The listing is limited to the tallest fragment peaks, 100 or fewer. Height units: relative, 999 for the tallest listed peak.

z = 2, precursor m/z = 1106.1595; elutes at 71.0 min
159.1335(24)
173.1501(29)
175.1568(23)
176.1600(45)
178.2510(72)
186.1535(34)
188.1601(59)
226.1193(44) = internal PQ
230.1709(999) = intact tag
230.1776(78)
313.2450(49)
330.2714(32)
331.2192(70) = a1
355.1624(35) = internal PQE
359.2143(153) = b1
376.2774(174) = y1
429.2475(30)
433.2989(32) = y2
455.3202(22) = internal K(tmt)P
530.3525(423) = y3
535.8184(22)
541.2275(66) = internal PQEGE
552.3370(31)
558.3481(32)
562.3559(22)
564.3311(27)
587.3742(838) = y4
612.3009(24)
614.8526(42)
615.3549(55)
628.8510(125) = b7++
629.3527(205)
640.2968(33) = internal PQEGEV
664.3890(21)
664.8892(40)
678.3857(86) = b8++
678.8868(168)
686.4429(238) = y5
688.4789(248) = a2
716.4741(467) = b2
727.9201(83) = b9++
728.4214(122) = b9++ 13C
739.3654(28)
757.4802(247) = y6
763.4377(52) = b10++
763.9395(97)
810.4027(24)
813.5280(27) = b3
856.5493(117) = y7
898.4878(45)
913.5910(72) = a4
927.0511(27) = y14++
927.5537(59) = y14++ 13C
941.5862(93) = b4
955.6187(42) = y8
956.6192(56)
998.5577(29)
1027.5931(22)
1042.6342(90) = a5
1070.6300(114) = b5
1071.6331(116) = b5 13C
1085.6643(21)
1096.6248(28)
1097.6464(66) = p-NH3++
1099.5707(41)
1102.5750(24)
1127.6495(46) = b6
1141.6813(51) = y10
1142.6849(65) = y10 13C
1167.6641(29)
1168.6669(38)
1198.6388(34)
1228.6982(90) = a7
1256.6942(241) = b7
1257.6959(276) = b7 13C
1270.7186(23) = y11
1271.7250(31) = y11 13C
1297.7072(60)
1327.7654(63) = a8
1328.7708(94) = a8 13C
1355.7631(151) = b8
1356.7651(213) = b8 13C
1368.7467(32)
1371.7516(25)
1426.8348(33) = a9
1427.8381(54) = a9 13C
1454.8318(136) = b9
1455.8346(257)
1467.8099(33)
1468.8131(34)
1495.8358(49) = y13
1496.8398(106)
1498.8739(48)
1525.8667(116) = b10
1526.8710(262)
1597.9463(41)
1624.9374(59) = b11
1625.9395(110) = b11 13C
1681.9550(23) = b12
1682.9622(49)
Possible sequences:
1) (tmt)-EK(tmt)PQEGEVVAVGPGK(tmt) - 99%
Chemical formula: C90[13C]12H170N21[15N]3O29 | Calculated monoisotopic mass: 2210.2879 Da | Backbone bonds with an ion: 14 of 14 | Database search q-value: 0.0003 | From protein: Co-chaperonin GroES (groES, B8FNT6) | Position in protein: 33-47 | Taxon: Desulfitobacterium hafniense | Neutral mass: 2210.304 Da | Order not shown by the fragments: none

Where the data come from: Biological source: Desulfitobacterium hafniense DCB-2. Experimental condition: strain: DCB-2; material: cells; extract: OFF-Gel peptide fraction; fraction: 03. Peptides were generated by digestion with trypsin. The peptide ions were fragmented by HCD; the mass spectrometer was Orbitrap Fusion Lumos.